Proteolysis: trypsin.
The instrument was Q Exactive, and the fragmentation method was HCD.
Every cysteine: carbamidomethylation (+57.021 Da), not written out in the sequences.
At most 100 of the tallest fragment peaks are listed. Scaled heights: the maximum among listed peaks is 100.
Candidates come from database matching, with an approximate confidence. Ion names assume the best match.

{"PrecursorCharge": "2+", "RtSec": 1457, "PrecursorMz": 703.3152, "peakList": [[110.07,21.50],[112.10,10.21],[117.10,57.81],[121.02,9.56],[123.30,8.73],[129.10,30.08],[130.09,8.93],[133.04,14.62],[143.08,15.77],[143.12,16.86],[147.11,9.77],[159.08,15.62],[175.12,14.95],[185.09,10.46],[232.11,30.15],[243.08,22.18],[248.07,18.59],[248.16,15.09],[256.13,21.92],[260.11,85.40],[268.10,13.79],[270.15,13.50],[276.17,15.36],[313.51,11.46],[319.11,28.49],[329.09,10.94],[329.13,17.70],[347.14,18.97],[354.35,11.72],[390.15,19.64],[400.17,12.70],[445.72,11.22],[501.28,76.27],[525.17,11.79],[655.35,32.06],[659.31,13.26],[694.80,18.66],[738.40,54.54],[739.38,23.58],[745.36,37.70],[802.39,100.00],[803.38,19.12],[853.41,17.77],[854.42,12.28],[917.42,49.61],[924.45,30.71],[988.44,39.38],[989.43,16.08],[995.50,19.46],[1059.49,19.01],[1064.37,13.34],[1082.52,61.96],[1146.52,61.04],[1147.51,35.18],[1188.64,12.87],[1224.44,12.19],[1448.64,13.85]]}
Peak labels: y7 (802.39); b2 (260.11); y4 (501.28); y11-CH4SO (1082.52); y11 (1146.52); y7-CH4SO (738.40); y8 (917.42); y6 (745.36); a2 (232.11); int(CSA) (319.11); int(CSAA) (390.15); y10-CH4SO (995.50); y10 (1059.49); b3 (347.14); precursor-NH3++ (694.80); int(CS) (248.07); b3-H2O (329.13); int(AA) (143.08); int(SA) (159.08); y2 (276.17); y1 (175.12); imm(C(cam)) (133.04); b4-H2O (400.17)
Sequence: VCSAADGPM(+15.99)PQTR (almost certain)
Calculated monoisotopic mass: 1404.6126 Da
Precursor error: +2.3 ppm
Intensity explained: 57%
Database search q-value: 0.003
Measured neutral mass: 1404.616 Da
Specificity: one end was not made by the enzyme
Order taken from the database: V1-C2, P8-M9, P10-Q11